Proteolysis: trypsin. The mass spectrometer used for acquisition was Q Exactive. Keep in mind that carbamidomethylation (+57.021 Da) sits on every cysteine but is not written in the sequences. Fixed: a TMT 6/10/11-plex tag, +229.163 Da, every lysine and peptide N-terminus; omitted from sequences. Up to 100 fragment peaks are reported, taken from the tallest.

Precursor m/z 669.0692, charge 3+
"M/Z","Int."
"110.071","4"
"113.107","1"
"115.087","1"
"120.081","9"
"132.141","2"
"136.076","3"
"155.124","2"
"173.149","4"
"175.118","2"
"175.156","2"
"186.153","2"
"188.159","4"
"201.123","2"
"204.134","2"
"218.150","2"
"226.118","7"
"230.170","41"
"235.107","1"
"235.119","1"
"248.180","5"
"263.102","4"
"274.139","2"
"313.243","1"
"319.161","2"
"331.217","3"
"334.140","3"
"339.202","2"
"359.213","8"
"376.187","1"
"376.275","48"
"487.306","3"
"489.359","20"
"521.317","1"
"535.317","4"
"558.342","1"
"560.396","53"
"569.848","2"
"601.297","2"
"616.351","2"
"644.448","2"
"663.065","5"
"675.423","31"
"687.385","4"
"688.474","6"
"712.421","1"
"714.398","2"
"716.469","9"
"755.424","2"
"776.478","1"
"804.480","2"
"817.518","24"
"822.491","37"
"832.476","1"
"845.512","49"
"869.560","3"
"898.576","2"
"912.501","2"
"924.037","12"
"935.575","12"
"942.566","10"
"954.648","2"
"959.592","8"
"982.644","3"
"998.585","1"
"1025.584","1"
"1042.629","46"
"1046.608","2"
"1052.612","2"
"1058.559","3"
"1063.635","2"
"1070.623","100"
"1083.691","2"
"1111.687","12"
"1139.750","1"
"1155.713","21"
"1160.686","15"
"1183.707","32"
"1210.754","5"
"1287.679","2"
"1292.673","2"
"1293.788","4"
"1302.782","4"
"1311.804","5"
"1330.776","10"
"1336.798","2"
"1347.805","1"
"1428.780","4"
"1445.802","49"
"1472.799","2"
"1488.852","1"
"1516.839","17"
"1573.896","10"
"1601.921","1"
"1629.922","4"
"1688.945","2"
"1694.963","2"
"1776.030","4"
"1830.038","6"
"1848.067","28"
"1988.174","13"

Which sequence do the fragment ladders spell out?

Precursor (3+) at m/z 669.0692: neutral mass 2004.186 Da.

y ladder as read from the C-terminus, with water plus a proton (19.018) as the base:
y1 376.275: +357.257 = K(+229.16)
y2 489.359: +113.084 = L/I
y3 560.396: +71.037 = A
y4 675.423: +115.027 = D
y5 822.491: +147.068 = F
y6 935.575: +113.084 = L/I
y7 1063.635: +128.060 = Q
y8 1160.686: +97.051 = P
Interval from the last y ion to the full peptide (MH+): 844.51 = a gap (residues unknown)

Beginning at a proton (1.007), read the b ions from the N-terminus:
b1 359.213: +358.206 = E with the terminal +229.16
b2 716.469: +357.256 = K(+229.16)
b3 845.512: +129.043 = E
b4 942.566: +97.054 = P
b5 1070.623: +128.057 = Q
b6 1183.707: +113.084 = L/I
b7 1330.776: +147.069 = F
b8 1445.802: +115.026 = D
b9 1516.839: +71.037 = A
b10 1629.922: +113.083 = L/I
How far from the last b ion to MH+ minus water? 357.26 = K(+229.16)

The matching peptide is EKEPQIFDAIK; 2004.186 Da is its calculated mass. The steps do not tell L from I, so the letters chosen there are not shown by the ladders.

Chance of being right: 0.99
Labelled peaks: 376.275: y1, 489.359: y2, 560.396: y3, 675.423: y4, 822.491: y5, 935.575: y6, 1063.635: y7, 1160.686: y8, 359.213: b1, 716.469: b2, 845.512: b3, 942.566: b4, 1070.623: b5, 1183.707: b6, 1330.776: b7, 1445.802: b8, 1516.839: b9, 1629.922: b10, 804.480: y5-H2O, 1046.608: y7-NH3, 1052.612: b5-H2O, 1428.780: b8-NH3, 714.398: b8-H2O++, 331.217: a1, 688.474: a2, 817.518: a3, 1042.629: a5, 1155.713: a6, 1302.782: a7, 1488.852: a9, 1601.921: a10, 663.065: precursor-H2O+++, 226.118: internal PQ, 235.107: internal FD-CO, 263.102: internal FD, 334.140: internal FDA, 339.202: internal PQI, 376.187: internal IFD, 487.306: internal KE, 601.297: internal PQIFD, 712.421: internal KEPQ, 120.081: imm. F, 230.170: intact tag